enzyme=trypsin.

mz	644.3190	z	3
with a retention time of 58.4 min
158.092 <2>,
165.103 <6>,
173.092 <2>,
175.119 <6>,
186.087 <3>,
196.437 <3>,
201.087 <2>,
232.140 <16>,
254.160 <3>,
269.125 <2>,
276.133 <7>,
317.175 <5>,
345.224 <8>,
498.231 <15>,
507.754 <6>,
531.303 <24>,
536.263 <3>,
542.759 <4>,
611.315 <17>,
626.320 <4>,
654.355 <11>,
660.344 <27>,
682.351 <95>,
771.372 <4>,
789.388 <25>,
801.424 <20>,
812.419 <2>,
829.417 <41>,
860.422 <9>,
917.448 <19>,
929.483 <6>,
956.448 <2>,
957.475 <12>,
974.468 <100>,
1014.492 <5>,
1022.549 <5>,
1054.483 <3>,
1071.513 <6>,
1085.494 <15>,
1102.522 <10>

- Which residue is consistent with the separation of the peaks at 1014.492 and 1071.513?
  The residue matching the gap of 57.021 is glycine (G), residue mass 57.021.

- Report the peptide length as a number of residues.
  17 amino acid residues.

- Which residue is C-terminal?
  R, that is, arginine.

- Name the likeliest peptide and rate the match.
  1. RPEDLAFQGGAEEWLGR - 99%

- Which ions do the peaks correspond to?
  {"974.47": "y9", "682.35": "b6", "829.42": "b7", "660.34": "y5", "789.39": "y6", "531.30": "y4", "801.42": "a7", "917.45": "y8", "611.32": "b5", "232.14": "y2", "498.23": "b4", "1085.49": "y10-NH3", "957.48": "b8", "654.36": "a6", "1102.52": "y10", "860.42": "y7", "345.22": "y3", "276.13": "int(FQ)", "1071.51": "b10", "929.48": "a8", "175.12": "y1", "507.75": "b9²⁺", "1014.49": "b9", "771.37": "y6-H2O", "542.76": "y10-H2O²⁺", "186.09": "int(QG)", "254.16": "b2", "536.26": "b10²⁺", "1054.48": "b10-NH3", "201.09": "int(AE)", "158.09": "y1-NH3", "956.45": "y9-H2O", "173.09": "int(AE-CO)"}

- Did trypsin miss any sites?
  None present.

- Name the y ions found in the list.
  y1, y2, y3, y4, y5, y6, y7, y8, y9 and y10.

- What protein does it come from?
  Deacetylase sirtuin-type domain-containing protein (SMACR_07002, A0A8S8ZV51), residues 213 to 229.

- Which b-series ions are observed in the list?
  b2, b4, b5, b6, b7, b8, b9 and b10.